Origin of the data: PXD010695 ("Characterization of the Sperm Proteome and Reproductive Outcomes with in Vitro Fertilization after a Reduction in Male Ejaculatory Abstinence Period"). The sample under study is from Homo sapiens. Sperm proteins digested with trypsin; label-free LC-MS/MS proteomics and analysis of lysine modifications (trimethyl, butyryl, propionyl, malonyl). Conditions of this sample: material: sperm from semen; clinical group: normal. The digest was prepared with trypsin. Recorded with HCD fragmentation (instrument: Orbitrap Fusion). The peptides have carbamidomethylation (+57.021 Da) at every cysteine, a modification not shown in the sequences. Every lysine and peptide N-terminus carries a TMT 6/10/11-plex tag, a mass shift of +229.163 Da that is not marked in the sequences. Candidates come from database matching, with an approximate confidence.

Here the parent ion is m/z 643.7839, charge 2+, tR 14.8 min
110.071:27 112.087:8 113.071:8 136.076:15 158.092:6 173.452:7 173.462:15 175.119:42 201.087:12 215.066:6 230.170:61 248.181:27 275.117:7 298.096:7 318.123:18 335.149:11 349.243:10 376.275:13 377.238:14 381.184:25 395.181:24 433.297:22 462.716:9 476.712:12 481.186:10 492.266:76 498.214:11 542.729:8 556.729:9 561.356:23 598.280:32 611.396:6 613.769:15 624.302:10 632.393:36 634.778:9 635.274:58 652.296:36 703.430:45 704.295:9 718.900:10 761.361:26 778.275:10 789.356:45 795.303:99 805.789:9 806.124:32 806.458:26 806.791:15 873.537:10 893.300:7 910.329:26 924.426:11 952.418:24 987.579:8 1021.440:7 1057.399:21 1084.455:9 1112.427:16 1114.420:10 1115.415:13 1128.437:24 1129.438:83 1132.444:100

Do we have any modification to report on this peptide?
No reportable modification.

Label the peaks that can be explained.
175.119 -> y1 +R, 335.149 -> y2 +C, 498.214 -> y3 +Y, 635.274 -> y4 +H, 795.303 -> y5 +C, 910.329 -> y6 +D, 377.238 -> b1 +F, 492.266 -> b2 +D, 652.296 -> b3 +C, 789.356 -> b4 +H, 395.181 -> b4(2+), 952.418 -> b5 +Y, 476.712 -> b5(2+), 556.729 -> b6(2+) +C, 158.092 -> y1-17, 318.123 -> y2-17, 481.186 -> y3-17, 778.275 -> y5-17, 893.300 -> y6-17, 349.243 -> a1, 624.302 -> a3, 761.361 -> a4, 924.426 -> a5, 634.778 -> p-18(2+), 298.096 -> int. CH, 110.071 -> Imm-H, 112.087 -> Imm-R-17, 136.076 -> Imm-Y, 230.170 -> whole tag

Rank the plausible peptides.
FDCHYCR (prob. 0.99)

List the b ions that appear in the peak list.
b1, b2, b3, b4, b5 and b6.

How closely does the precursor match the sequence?
The error is -0.2 ppm relative to the theoretical m/z of 643.7840.

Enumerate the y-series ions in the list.
y1, y2, y3, y4, y5 and y6.

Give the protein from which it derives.
Four and a half LIM domains protein 1 (FHL1, Q13642), residues 5 to 11.